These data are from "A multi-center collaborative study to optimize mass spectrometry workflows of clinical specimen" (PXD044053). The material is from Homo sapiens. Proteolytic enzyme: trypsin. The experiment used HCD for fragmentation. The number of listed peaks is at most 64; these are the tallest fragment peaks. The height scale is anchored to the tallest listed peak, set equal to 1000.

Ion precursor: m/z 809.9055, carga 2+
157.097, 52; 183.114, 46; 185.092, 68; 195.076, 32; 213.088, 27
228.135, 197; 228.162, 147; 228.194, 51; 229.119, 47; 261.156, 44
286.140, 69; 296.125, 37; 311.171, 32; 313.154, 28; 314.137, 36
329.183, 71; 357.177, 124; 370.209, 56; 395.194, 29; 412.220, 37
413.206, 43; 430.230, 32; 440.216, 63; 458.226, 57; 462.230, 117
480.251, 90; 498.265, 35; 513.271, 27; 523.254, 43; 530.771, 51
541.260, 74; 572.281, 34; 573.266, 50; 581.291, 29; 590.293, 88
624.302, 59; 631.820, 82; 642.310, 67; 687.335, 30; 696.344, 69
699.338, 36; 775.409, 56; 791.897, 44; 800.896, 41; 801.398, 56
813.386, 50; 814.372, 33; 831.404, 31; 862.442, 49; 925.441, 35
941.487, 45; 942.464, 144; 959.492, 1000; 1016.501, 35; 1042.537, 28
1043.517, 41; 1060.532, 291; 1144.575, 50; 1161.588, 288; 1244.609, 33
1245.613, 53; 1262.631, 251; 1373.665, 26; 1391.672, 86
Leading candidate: AGVETTTPSK(cam)QSNNK, probability 90%
Elemental formula: C65H111N21O27; Precursor mass error: +0.4 ppm; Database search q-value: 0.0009
Assigned peaks:
157.097, 52 [GV internal]; 183.114, 46 [none]; 185.092, 68 [PS internal]; 195.076, 32 [none]; 213.088, 27 [none]
228.135, 197 [b3+]; 228.162, 147 [none]; 228.194, 51 [none]; 229.119, 47 [VE internal]; 261.156, 44 [y2+]
286.140, 69 [GVE internal]; 296.125, 37 [none]; 311.171, 32 [none]; 313.154, 28 [none]; 314.137, 36 [none]
329.183, 71 [a4+]; 357.177, 124 [b4+]; 370.209, 56 [PSK(cam) internal]; 395.194, 29 [none]; 412.220, 37 [none]
413.206, 43 [none]; 430.230, 32 [a5+]; 440.216, 63 [b5-H2O+]; 458.226, 57 [b5+]; 462.230, 117 [y4+]
480.251, 90 [y8++]; 498.265, 35 [PSK(cam)Q internal]; 513.271, 27 [none]; 523.254, 43 [none]; 530.771, 51 [y9++]
541.260, 74 [b6-H2O+]; 572.281, 34 [y5-H2O+]; 573.266, 50 [y5-NH3+]; 581.291, 29 [y10++]; 590.293, 88 [y5+]
624.302, 59 [none]; 631.820, 82 [y11++]; 642.310, 67 [b7-H2O+]; 687.335, 30 [y12-H2O++]; 696.344, 69 [y12++]
699.338, 36 [PSK(cam)QSN internal]; 775.409, 56 [y6+]; 791.897, 44 [none]; 800.896, 41 [prec-H2O++]; 801.398, 56 [prec-NH3++]
813.386, 50 [none]; 814.372, 33 [none]; 831.404, 31 [none]; 862.442, 49 [y7+]; 925.441, 35 [none]
941.487, 45 [y8-H2O+]; 942.464, 144 [y8-NH3+]; 959.492, 1000 [y8+]; 1016.501, 35 [none]; 1042.537, 28 [y9-H2O+]
1043.517, 41 [y9-NH3+]; 1060.532, 291 [y9+]; 1144.575, 50 [y10-NH3+]; 1161.588, 288 [y10+]; 1244.609, 33 [b12+]
1245.613, 53 [y11-NH3+]; 1262.631, 251 [y11+]; 1373.665, 26 [y12-H2O+]; 1391.672, 86 [y12+]